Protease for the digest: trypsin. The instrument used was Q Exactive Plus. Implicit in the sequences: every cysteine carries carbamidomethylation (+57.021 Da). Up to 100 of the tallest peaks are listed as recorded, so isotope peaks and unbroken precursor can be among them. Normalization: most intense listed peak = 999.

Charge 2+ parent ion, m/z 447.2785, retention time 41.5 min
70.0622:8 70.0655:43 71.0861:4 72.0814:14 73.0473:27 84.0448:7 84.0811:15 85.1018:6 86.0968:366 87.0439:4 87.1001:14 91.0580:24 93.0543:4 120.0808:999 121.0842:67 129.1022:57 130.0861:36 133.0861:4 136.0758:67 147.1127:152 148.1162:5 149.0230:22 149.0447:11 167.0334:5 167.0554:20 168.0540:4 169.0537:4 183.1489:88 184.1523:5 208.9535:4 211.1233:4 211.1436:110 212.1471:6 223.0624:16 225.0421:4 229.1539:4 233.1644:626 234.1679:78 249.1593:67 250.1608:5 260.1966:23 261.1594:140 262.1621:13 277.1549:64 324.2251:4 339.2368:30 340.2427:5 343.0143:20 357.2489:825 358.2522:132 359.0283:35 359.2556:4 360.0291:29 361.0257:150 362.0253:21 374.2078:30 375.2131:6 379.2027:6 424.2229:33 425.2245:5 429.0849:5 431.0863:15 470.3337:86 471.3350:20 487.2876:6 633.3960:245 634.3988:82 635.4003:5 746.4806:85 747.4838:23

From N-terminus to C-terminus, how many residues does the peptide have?
Residues: 7.

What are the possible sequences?
FLYIPIK
How sure: 99%

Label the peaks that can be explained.
- y1, 147.1127
- y2, 260.1966
- y3, 357.2489
- y4, 470.3337
- y5, 633.3960
- y6, 746.4806
- b2, 261.1594
- b3, 424.2229
- y1-H2O, 129.1022
- y1-NH3, 130.0861
- y3-H2O, 339.2368
- a2, 233.1644
- int(IP-CO), 183.1489
- int(IP), 211.1436
- int(LY-CO), 249.1593
- int(LY), 277.1549
- int(IPI), 324.2251
- int(YIP), 374.2078
- int(LYIP), 487.2876
- Imm-P, 70.0655
- Imm-K-NH3, 84.0811
- Imm-L/I, 86.0968
- Imm-F, 120.0808
- Imm-Y, 136.0758
- Imm-L/I isotope, 87.1001
- Imm-F isotope, 121.0842
- y1 isotope, 148.1162
- int(IP-CO) isotope, 184.1523
- int(IP) isotope, 212.1471
- a2 isotope, 234.1679
- int(LY-CO) isotope, 250.1608
- b2 isotope, 262.1621
- y3-H2O isotope, 340.2427
- y3 isotope, 358.2522
- y3 2nd isotope, 359.2556
- int(YIP) isotope, 375.2131
- b3 isotope, 425.2245
- y4 isotope, 471.3350
- y5 isotope, 634.3988
- y5 2nd isotope, 635.4003
- y6 isotope, 747.4838

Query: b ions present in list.
b2 and b3.

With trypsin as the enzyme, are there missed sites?
No missed sites.

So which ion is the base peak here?
m/z 120.0808 is assigned as Imm-F, that is, the immonium ion of phenylalanine.

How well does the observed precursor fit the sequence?
Using the theoretical m/z of 447.2784, one obtains an error of +0.2 ppm.